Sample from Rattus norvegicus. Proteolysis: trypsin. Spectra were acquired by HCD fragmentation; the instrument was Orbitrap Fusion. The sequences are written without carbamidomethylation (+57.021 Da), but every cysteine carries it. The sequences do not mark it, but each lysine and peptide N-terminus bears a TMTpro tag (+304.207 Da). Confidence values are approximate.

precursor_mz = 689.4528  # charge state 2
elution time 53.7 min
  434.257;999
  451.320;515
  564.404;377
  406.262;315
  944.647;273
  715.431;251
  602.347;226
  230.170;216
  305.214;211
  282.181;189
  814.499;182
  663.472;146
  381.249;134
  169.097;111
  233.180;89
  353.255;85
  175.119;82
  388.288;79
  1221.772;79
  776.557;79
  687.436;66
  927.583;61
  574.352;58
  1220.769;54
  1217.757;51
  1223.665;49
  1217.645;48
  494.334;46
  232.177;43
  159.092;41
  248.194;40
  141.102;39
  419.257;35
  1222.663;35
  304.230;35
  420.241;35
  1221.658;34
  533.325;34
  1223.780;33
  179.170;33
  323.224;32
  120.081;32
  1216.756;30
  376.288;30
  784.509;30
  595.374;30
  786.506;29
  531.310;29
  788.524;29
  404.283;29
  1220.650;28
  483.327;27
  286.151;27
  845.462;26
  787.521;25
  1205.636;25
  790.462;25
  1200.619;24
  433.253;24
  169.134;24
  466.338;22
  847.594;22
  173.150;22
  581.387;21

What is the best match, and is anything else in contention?
EPALVLK (almost certain)

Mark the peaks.
y1	451.320
y2	564.404
y3	663.472
y4	776.557
y5	847.594
y6	944.647
b1	434.257
b2	531.310
b3	602.347
b4	715.431
b5	814.499
b6	927.583
a1	406.262
a3	574.352
a4	687.436
a5	786.506
internal PA-CO	141.102
internal PA	169.097
internal PAL	282.181
internal PALV	381.249
internal PALVL	494.334
intact tag	305.214

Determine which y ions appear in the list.
y1, y2, y3, y4, y5 and y6.